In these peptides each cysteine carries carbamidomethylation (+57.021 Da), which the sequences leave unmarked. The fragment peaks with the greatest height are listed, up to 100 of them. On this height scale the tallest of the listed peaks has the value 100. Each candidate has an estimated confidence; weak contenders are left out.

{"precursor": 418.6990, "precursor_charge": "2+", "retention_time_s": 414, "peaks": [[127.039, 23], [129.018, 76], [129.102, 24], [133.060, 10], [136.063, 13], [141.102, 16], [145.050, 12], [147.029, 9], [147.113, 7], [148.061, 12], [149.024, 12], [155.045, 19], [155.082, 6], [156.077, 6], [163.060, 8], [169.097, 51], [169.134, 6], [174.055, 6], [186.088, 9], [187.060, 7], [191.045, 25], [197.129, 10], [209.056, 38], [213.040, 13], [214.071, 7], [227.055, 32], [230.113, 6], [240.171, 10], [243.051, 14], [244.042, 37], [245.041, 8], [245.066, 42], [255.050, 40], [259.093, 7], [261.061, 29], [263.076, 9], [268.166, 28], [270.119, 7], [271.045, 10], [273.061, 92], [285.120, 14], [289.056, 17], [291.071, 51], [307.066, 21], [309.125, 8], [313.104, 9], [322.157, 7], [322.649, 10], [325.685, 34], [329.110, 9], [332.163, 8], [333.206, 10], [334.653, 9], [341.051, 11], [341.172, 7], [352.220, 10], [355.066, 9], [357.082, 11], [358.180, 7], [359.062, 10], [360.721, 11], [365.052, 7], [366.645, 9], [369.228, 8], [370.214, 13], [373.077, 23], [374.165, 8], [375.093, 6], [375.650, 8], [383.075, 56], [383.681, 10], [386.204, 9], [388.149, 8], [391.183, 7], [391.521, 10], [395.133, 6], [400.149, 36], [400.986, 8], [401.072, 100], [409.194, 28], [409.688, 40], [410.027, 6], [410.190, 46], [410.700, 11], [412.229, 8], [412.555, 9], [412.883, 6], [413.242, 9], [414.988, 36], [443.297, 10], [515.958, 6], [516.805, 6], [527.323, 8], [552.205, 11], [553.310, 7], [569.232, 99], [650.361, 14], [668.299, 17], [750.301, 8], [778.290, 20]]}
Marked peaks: 156.077 is y1, 270.119 is y2, 569.232 is y5, 285.120 is y5++, 668.299 is y6, 334.653 is y6++, 169.097 is b2, 268.166 is b3, 552.205 is y5-NH3, 141.102 is a2, 240.171 is a3, 410.190 is parent-NH3++
Hits:
1. APVPSDNH	75%
2. anything else	25%
Neutral mass: 835.383 Da

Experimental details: Biological source: Homo sapiens. The sample: strain: A375; material: melanoma cells; genotype: wild type; extract: MHC class I immunopeptides (mild acid elution); method: Orbitrap Astral, data dependent acquisition. The peptides went into the measurement without being digested by a protease. Fragmentation = HCD.